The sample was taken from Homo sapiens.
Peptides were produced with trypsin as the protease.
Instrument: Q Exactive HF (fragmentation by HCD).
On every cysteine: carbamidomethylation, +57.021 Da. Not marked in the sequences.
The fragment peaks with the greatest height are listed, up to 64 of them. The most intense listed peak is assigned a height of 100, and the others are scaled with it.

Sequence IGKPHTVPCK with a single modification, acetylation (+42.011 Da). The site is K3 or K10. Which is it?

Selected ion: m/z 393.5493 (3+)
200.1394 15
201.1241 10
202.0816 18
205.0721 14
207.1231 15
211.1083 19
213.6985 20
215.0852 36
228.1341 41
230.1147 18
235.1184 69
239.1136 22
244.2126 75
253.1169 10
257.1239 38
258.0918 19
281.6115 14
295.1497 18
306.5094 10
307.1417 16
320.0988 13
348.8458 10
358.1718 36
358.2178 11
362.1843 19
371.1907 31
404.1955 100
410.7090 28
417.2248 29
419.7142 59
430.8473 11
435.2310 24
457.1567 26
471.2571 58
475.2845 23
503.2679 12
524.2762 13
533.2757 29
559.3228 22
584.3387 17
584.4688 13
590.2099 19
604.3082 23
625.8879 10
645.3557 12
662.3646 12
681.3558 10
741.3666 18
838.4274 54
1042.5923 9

The residue carrying it is K3: IGK[Acetyl]PHTVPCK. With the modification on K3 there is a fit to y3 at 404.1955, y7^2 at 419.7142 and y7 at 838.4274; with it on K10 there is not.

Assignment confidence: 99%
Assigned peaks: 307.1417: y2 +CK, 404.1955: y3 +P, 503.2679: y4 +V, 604.3082: y5 +T, 741.3666: y6 +H, 371.1907: y6^2, 838.4274: y7 +P, 419.7142: y7^2, 533.2757: y9^2 +GK[Acetyl], 362.1843: y6-H2O^2, 410.7090: y7-H2O^2, 524.2762: y9-H2O^2, 435.2310: internal PHTV